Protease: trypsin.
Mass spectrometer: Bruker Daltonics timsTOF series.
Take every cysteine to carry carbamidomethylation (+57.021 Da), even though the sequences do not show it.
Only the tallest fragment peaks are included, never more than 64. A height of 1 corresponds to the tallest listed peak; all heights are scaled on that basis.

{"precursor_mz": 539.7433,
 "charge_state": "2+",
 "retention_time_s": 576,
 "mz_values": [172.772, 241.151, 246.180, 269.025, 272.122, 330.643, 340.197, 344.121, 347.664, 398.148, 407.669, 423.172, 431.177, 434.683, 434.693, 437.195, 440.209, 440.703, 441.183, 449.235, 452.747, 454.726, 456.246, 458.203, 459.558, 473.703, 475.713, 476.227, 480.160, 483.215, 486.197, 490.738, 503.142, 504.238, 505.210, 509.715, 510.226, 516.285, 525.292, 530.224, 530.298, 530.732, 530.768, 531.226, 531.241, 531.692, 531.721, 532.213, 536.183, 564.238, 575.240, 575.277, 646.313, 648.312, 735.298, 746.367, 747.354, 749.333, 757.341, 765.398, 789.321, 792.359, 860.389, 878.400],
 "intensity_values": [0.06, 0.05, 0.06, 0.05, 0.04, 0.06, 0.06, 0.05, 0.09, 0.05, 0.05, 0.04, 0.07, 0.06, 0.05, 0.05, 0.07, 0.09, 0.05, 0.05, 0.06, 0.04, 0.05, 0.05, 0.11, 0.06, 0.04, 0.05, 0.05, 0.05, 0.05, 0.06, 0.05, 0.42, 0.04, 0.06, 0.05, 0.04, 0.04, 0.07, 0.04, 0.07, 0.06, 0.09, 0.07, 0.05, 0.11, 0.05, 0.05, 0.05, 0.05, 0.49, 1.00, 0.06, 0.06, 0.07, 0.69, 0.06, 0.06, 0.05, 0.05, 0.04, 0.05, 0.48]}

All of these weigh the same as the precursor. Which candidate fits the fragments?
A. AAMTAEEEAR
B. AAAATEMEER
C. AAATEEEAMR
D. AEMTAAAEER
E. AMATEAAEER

Answer: D (AEMTAAAEER). In terms of matched b and y ions, the counts are 2 for A, 1 for B, 0 for C, 6 for D and 3 for E.

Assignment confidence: 99%
Fragment annotation: 504.238 (y4), 575.277 (y5), 646.313 (y6), 747.354 (y7), 878.400 (y8), 575.240 (b6), 860.389 (y8-H2O), 486.197 (b5-H2O), 530.732 (precursor-H2O 2+), 531.226 (precursor-NH3 2+), 272.122 (int AAE)